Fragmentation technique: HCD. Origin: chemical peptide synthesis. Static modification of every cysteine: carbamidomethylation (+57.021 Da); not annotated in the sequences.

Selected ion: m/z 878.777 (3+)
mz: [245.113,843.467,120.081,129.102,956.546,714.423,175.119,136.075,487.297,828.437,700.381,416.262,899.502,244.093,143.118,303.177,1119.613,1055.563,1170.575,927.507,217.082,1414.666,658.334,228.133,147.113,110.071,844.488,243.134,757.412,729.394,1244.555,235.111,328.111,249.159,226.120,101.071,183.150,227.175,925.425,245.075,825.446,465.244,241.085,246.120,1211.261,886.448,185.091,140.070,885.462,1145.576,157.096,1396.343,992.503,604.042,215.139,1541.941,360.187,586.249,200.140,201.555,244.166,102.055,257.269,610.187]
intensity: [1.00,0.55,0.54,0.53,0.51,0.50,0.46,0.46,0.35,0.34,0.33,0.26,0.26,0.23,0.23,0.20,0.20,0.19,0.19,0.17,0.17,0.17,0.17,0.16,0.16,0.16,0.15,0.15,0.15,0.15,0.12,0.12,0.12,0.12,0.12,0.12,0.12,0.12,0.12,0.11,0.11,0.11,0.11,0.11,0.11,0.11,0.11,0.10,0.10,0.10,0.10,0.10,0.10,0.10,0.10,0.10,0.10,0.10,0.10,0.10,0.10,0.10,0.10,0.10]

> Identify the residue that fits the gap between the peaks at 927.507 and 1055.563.
Peak-to-peak difference 128.056; matches glutamine (Q), residue mass 128.059.

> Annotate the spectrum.
101.071,imm(Q)
102.055,imm(E)
120.081,imm(F)
136.075,imm(Y)
143.118,a2
175.119,y1
200.140,internal-QV-CO
215.139,internal-LE-CO
217.082,internal-DT
228.133,internal-QV
243.134,internal-LE
244.093,internal-QD
245.075,internal-DE
303.177,y2
416.262,y3
487.297,y4
658.334,internal-PRFEQ
700.381,b6
714.423,y6
825.446,y7-H2O
828.437,b7
843.467,y7
927.507,b8
956.546,y8
1055.563,b9
1119.613,y9
1170.575,b10
1414.666,b12

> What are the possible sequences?
GLPRFEQVQDEDTYLENLAIQR
ID confidence: firm

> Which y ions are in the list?
y1, y2, y3, y4, y6, y7, y8 and y9.